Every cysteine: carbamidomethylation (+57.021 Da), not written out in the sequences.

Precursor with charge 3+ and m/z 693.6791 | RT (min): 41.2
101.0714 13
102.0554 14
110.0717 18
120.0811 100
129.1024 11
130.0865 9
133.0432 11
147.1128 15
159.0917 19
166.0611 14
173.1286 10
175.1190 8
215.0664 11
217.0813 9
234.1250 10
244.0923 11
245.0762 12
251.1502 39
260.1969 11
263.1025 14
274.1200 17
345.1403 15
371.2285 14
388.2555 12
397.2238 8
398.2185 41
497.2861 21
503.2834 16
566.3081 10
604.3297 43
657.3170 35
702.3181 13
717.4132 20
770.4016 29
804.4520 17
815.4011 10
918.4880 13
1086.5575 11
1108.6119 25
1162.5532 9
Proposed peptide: IHFVCLFDENSLTDQLK, 99%
Formula: C93H143N23O29S
Calculated mass: 2078.0143 Da
Precursor mass error: +0.6 ppm
Explained intensity: 80%
Protein: DNA repair protein (A1507_07985, A0A177NMQ8)
Location: 95-111
Order not fixed by the main ion series: I1-H2, D8-E9
Ion assignments: 101.07 = immonium Q; 102.06 = immonium E; 110.07 = immonium H; 120.08 = immonium F; 129.10 = y1-H2O; 130.09 = y1-NH3; 133.04 = immonium C(cam); 147.11 = y1; 217.08 = internal TD; 244.09 = internal EN; 245.08 = internal DE; 251.15 = b2; 260.20 = y2; 263.10 = internal FD; 274.12 = internal CL; 345.14 = internal TDQ; 371.23 = y3-NH3; 388.26 = y3; 398.22 = b3; 497.29 = b4; 503.28 = y4; 604.33 = y5; 657.32 = b5; 717.41 = y6; 770.40 = b6; 804.45 = y7; 918.49 = y8; 1162.55 = y10

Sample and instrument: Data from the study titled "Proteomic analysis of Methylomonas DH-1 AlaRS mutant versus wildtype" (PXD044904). This sample is of Methylomonas sp. origin. Recorded for this sample: strain: DH-1; material: cells; medium: nitrate mineral salts medium with 20% methane. Enzyme: trypsin. Instrument = Q Exactive Plus; fragmentation = HCD.